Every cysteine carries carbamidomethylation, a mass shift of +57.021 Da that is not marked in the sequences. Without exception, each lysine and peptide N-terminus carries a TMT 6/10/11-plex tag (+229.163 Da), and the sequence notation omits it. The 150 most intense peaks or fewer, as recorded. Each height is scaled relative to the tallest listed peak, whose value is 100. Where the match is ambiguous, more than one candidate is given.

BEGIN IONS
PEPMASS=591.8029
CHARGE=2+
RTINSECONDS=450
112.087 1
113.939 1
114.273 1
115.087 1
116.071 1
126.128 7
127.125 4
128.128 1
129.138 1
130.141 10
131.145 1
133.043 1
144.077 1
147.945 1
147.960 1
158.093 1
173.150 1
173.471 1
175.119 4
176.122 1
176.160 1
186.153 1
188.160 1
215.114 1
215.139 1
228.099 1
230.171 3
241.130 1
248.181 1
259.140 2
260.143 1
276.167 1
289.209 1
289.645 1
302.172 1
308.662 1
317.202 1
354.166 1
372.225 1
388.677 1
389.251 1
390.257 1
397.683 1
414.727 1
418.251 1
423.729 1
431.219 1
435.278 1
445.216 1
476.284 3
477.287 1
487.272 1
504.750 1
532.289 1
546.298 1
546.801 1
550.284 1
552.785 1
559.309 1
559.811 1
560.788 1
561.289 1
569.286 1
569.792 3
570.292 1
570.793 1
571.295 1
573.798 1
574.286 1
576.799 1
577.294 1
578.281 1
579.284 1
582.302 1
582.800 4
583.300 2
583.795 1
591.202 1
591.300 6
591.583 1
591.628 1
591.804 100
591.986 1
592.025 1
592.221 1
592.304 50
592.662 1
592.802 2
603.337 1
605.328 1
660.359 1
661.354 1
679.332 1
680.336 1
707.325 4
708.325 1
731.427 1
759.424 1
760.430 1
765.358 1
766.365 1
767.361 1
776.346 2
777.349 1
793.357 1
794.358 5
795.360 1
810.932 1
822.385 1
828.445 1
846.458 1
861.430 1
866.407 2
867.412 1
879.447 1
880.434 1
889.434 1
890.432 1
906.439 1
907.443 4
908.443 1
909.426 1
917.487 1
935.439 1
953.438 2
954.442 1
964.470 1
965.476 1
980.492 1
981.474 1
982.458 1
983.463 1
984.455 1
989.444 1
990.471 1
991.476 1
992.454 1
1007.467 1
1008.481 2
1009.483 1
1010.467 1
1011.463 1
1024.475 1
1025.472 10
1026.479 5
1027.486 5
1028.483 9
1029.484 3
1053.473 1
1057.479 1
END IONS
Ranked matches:
#1 STCESLTR	near certain, 99%
PTMs: only the fixed ones; Precursor mass error: -0.1 ppm; Share of listed intensity explained: 59%; Cleavages seen: 7 of 7; From protein: UspA domain-containing protein (CHLRE_03g211521v5, A0A2K3DZW6); Organism: Chlamydomonas reinhardtii; Precursor neutral mass: 1181.591 Da; Stretches of unproven order: none
Annotation: [(175.119, "y1+ +R"), (276.167, "y2+ +T"), (389.251, "y3+ +L"), (476.284, "y4+ +S"), (605.328, "y5+ +E"), (765.358, "y6+ +C"), (866.407, "y7+ +T"), (317.202, "b1+ +S"), (418.251, "b2+ +T"), (578.281, "b3+ +C"), (707.325, "b4+ +E"), (794.358, "b5+ +S"), (907.443, "b6+ +L"), (1008.481, "b7+ +T"), (158.093, "y1-NH3+"), (259.140, "y2-NH3+"), (372.225, "y3-NH3+"), (776.346, "b5-H2O+"), (889.434, "b6-H2O+"), (990.471, "b7-H2O+"), (289.209, "a1+"), (550.284, "a3+"), (679.332, "a4+"), (766.365, "a5+"), (879.447, "a6+"), (980.492, "a7+"), (582.800, "parent-H2O++"), (591.804, "parent++"), (215.139, "int. LT"), (302.172, "int. SLT"), (112.087, "imm. R-NH3"), (133.043, "imm. C(cam)"), (230.171, "tag ion"), (126.128, "reporter ion"), (127.125, "reporter ion"), (128.128, "reporter ion"), (129.138, "reporter ion"), (130.141, "reporter ion"), (131.145, "reporter ion"), (176.122, "y1+ 13C"), (260.143, "y2-NH3+ 13C"), (477.287, "y4+ 13C"), (579.284, "b3+ 13C"), (583.300, "parent-H2O++ 13C"), (680.336, "a4+ 13C"), (708.325, "b4+ 13C"), (777.349, "b5-H2O+ 13C"), (795.360, "b5+ 13C"), (867.412, "y7+ 13C"), (890.432, "b6-H2O+ 13C"), (908.443, "b6+ 13C"), (991.476, "b7-H2O+ 13C"), (1009.483, "b7+ 13C")]

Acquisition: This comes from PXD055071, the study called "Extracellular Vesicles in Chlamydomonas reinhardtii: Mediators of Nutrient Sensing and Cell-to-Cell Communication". Derived from Chlamydomonas reinhardtii. Sample details: material: extracellular vesicles from culture medium. Peptides were produced with trypsin as the protease. Instrument = Orbitrap Fusion; fragmentation = HCD.